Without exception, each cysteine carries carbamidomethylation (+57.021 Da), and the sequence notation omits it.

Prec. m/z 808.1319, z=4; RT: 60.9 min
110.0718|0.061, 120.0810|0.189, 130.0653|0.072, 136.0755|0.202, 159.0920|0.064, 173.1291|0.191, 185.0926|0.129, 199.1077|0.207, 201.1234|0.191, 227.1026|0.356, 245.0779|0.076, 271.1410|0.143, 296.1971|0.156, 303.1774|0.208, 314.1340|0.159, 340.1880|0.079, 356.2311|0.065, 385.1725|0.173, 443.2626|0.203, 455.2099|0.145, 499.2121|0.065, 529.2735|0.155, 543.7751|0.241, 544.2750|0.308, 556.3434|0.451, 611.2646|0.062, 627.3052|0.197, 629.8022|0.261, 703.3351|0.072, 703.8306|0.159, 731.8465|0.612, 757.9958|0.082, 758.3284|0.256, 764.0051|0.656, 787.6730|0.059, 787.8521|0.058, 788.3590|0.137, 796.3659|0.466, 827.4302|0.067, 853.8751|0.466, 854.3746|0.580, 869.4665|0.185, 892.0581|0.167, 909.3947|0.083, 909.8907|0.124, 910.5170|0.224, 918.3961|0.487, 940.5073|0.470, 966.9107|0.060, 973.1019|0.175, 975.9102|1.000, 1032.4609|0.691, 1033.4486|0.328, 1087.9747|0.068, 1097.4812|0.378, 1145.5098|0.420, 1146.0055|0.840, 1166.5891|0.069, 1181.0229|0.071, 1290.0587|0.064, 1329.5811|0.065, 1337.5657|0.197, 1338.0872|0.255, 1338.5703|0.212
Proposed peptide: LLSLKPSEAPELDEDEGFGDWSQRPEQR with an M+1 precursor
ID confidence: highly likely
Chemical formula: C140H214N38O50 | Intensity explained: 72%
Annotated peaks:
110.0718|0.061 "?", 120.0810|0.189 "imm(F)", 130.0653|0.072 "?", 136.0755|0.202 "?", 159.0920|0.064 "imm(W)", 173.1291|0.191 "int. LS-CO", 185.0926|0.129 "int. PS", 199.1077|0.207 "int. PE-CO", 201.1234|0.191 "int. LS", 227.1026|0.356 "int. PE", 245.0779|0.076 "int. DE", 271.1410|0.143 "?", 296.1971|0.156 "b3-H2O", 303.1774|0.208 "y2", 314.1340|0.159 "int. PSE", 340.1880|0.079 "int. PEL", 356.2311|0.065 "?", 385.1725|0.173 "int. PSEA", 443.2626|0.203 "?", 455.2099|0.145 "int. PELD", 499.2121|0.065 "?", 529.2735|0.155 "y4", 543.7751|0.241 "y8++", 544.2750|0.308 "y8++ M+1", 556.3434|0.451 "?", 611.2646|0.062 "int. PSEAPE", 627.3052|0.197 "?", 629.8022|0.261 "y10++", 703.3351|0.072 "y11++", 703.8306|0.159 "y11++ M+1", 731.8465|0.612 "y12++", 757.9958|0.082 "?", 758.3284|0.256 "?", 764.0051|0.656 "y19+++", 787.6730|0.059 "y20+++", 787.8521|0.058 "y13-NH3++", 788.3590|0.137 "y13-NH3++ M+1", 796.3659|0.466 "y13++", 827.4302|0.067 "?", 853.8751|0.466 "y14++", 854.3746|0.580 "y14++ M+1", 869.4665|0.185 "?", 892.0581|0.167 "y23+++", 909.3947|0.083 "y15-H2O++", 909.8907|0.124 "y15-NH3++", 910.5170|0.224 "?", 918.3961|0.487 "y15++", 940.5073|0.470 "?", 966.9107|0.060 "y16-H2O++", 973.1019|0.175 "?", 975.9102|1.000 "y16++", 1032.4609|0.691 "y17++", 1033.4486|0.328 "?", 1087.9747|0.068 "y18-H2O++", 1097.4812|0.378 "?", 1145.5098|0.420 "y19++", 1146.0055|0.840 "y19++ M+1", 1166.5891|0.069 "?", 1181.0229|0.071 "y20++", 1290.0587|0.064 "?", 1329.5811|0.065 "?", 1337.5657|0.197 "y23++", 1338.0872|0.255 "?", 1338.5703|0.212 "?"

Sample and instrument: Biological source: Homo sapiens. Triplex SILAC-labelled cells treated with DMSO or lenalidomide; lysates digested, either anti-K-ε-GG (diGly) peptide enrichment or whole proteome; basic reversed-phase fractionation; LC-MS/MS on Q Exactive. Experimental condition: extract: diGly (K-epsilon-GG) ubiquitin remnant enrichment; method: triplex SILAC (light/medium/heavy), basic reversed-phase fractionation, Q Exactive; silac mix: light DMSO, medium lenalidomide 1 uM, heavy lenalidomide 10 uM; fraction: 5. MS2 fragmentation method: HCD.